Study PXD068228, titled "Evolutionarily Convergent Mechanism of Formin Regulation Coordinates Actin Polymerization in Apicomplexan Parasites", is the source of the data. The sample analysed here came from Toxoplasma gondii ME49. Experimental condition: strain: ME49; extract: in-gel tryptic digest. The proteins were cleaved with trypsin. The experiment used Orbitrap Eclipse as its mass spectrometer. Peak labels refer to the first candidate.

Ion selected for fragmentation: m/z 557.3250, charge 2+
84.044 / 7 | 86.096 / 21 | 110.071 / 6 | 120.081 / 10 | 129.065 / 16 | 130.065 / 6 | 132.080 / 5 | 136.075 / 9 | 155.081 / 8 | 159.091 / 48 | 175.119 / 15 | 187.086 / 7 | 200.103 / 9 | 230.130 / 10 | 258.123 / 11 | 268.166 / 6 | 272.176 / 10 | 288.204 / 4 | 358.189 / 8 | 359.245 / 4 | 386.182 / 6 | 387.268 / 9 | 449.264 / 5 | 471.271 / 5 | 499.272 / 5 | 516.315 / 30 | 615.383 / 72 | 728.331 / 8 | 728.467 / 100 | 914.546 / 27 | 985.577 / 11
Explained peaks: 84.044 is imm(E-H2O); 86.096 is imm(L/I); 129.065 is b2+; 159.091 is imm(W); 175.119 is y1+; 200.103 is b3+; 230.130 is internal AW-CO; 258.123 is internal AW; 288.204 is y2+; 358.189 is a4+; 386.182 is b4+; 387.268 is y3+; 449.264 is y7-NH3++; 471.271 is a5+; 499.272 is b5+; 516.315 is y4+; 615.383 is y5+; 728.467 is y6+; 914.546 is y7+; 985.577 is y8+
Candidate sequences:
1. GAAWLVEVIR [0.99]
Mods: none
Formula: C52H84N14O13
Calculated monoisotopic mass: 1112.6342 Da
Precursor error: +1.1 ppm
Matched intensity: 84%
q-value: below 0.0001
Protein match: Uncharacterized protein (TGME49_275490, S8EZ80)
Location: 435-444
Residues the ladder does not order: G1-A2